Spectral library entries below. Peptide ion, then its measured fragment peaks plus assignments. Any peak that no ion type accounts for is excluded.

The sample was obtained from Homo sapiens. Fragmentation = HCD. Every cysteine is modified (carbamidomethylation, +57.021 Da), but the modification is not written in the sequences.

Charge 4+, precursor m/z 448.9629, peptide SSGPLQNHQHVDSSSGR
'110.072' '15' imm. H
'147.076' '62' a_2
'157.061' '15' b_2-H2O
'175.071' '35' b_2
'242.113' '8' int. SGP
'268.165' '11' int. GPL
'319.171' '7' y_3
'380.166' '11' int. QNH
'406.202' '10' y_4
'477.721' '8' y_9-H2O²⁺
'478.215' '13' y_9-NH3²⁺
'493.235' '100' y_5
'521.253' '27' y_14³⁺
'540.259' '8' y_15³⁺
'555.256' '10' y_10²⁺
'603.769' '12' y_11-NH3²⁺
'608.261' '96' y_6
'612.278' '23' y_11²⁺
'667.305' '26' b_7-NH3
'667.790' '56' y_12-NH3²⁺
'707.325' '44' y_7
'724.340' '24' y_13-NH3²⁺
'732.851' '37' y_13²⁺
'844.395' '36' y_8
Match confidence: confident

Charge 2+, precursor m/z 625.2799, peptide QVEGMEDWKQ
'129.066' '7' y_1-H2O
'130.050' '43' y_1-NH3
'147.076' '65' y_1
'159.091' '47' imm. W
'161.074' '8' int. GM-CO
'187.071' '41' int. EG
'189.068' '8' int. GM
'200.139' '100' a_2
'210.123' '30' b_2-H2O
'211.107' '42' b_2-NH3
'228.133' '23' b_2
'245.076' '6' int. ED
'258.144' '9' y_2-NH3
'261.090' '9' int. ME
'275.170' '75' y_2
'300.100' '13' int. EGM-H2O
'302.113' '9' int. DW
'315.181' '40' int. WK
'318.110' '6' int. EGM
'339.165' '17' b_3-H2O
'340.148' '14' b_3-NH3
'376.116' '11' int. MED
'396.185' '8' b_4-H2O
'397.170' '44' b_4-NH3
'431.153' '6' int. EDW
'433.138' '10' int. GMED
'461.249' '37' y_3
'527.227' '7' b_5-H2O
'576.276' '14' y_4
'616.272' '11' precursor-H2O²⁺
'656.266' '10' b_6-H2O
'687.305' '7' y_5-H2O
'705.319' '17' y_5
'771.294' '64' b_7-H2O
'893.378' '22' y_7
'957.376' '14' b_8-H2O
'1004.405' '10' y_8-H2O
'1022.422' '18' y_8
Match confidence: confident

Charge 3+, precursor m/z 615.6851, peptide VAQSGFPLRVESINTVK
'120.082' '34' imm. F
'129.103' '10' y_1-H2O
'130.087' '10' y_1-NH3
'143.119' '34' a_2
'147.114' '23' y_1
'171.114' '28' b_2
'173.130' '8' int. SI-CO
'198.089' '9' int. QS-H2O
'200.105' '12' int. AQ
'201.124' '5' int. SI
'216.099' '9' int. QS
'246.183' '9' y_2
'299.173' '10' b_3
'347.232' '6' y_3
'461.275' '6' y_4
'619.862' '6' y_11-NH3²⁺
'628.376' '73' y_11²⁺
'644.372' '4' y_6-NH3
'661.391' '6' y_6
'701.910' '10' y_12²⁺
'730.423' '44' y_13²⁺
'764.932' '9' y_14-H2O²⁺
'765.430' '10' y_14-NH3²⁺
'773.939' '100' y_14²⁺
'828.961' '10' y_15-H2O²⁺
'829.458' '33' y_15-NH3²⁺
'837.968' '46' y_15²⁺
'864.482' '5' y_16-H2O²⁺
'873.488' '39' y_16²⁺
Match confidence: confident

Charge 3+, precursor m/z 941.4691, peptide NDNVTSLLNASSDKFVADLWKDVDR
'201.123' '11' int. VT
'214.118' '10' int. NV
'228.134' '16' int. LN
'230.077' '52' b_2
'344.119' '45' b_3
'389.215' '13' y_3
'415.194' '13' a_4
'443.187' '23' b_4
'544.235' '10' b_5
'632.337' '12' y_5
'818.413' '16' y_6
'890.946' '18' y_15²⁺
'926.463' '16' y_16²⁺
'931.497' '23' y_7
'983.492' '41' y_17²⁺
'1040.034' '40' y_18²⁺
'1046.534' '12' y_8
'1087.569' '11' y_19-H2O²⁺
'1096.564' '29' y_19²⁺
'1117.562' '22' y_9
'1131.575' '11' y_20-NH3²⁺
'1140.088' '44' y_20²⁺
'1181.591' '11' y_21-H2O²⁺
'1182.111' '16' y_21-NH3²⁺
'1190.614' '100' y_21²⁺
'1208.610' '10' b_22-H2O²⁺
'1216.636' '17' y_10
'1297.174' '12' y_23²⁺
'1363.700' '11' y_11
Match confidence: confident

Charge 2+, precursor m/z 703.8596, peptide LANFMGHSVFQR
'110.072' '4' imm. H
'120.082' '7' imm. F
'157.135' '12' a_2
'175.120' '15' y_1
'185.130' '17' b_2
'186.089' '6' int. AN
'195.089' '4' int. GH
'234.125' '17' int. NF-CO
'262.120' '9' int. NF
'286.154' '3' y_2-NH3
'299.173' '38' b_3
'303.179' '8' y_2
'333.158' '8' int. ANF
'387.210' '6' y_6²⁺
'393.161' '4' int. NFM
'415.719' '6' y_7²⁺
'418.247' '19' a_4
'433.224' '3' y_3-NH3
'446.243' '12' b_4
'450.249' '19' y_3
'464.201' '3' int. ANFM
'481.239' '10' y_8²⁺
'546.267' '3' y_9-NH3²⁺
'549.319' '12' y_4
'554.774' '15' y_9²⁺
'560.260' '3' b_5-NH3
'577.286' '3' b_5
'602.794' '3' y_10-H2O²⁺
'603.285' '7' y_10-NH3²⁺
'611.797' '33' y_10²⁺
'617.284' '4' b_6-NH3
'636.350' '41' y_5
'638.797' '5' y_11-NH3²⁺
'647.316' '27' y_11²⁺
'694.855' '9' precursor-H2O²⁺
'695.351' '14' precursor-NH3²⁺
'771.359' '8' b_7
'773.411' '32' y_6
'812.419' '3' y_7-H2O
'813.406' '4' y_7-NH3
'830.432' '100' y_7
'858.403' '5' b_8
'939.456' '3' b_9-H2O
'943.456' '3' y_8-H2O
'944.449' '3' y_8-NH3
'961.473' '68' y_8
'1108.542' '25' y_9
'1222.589' '15' y_10
Match confidence: confident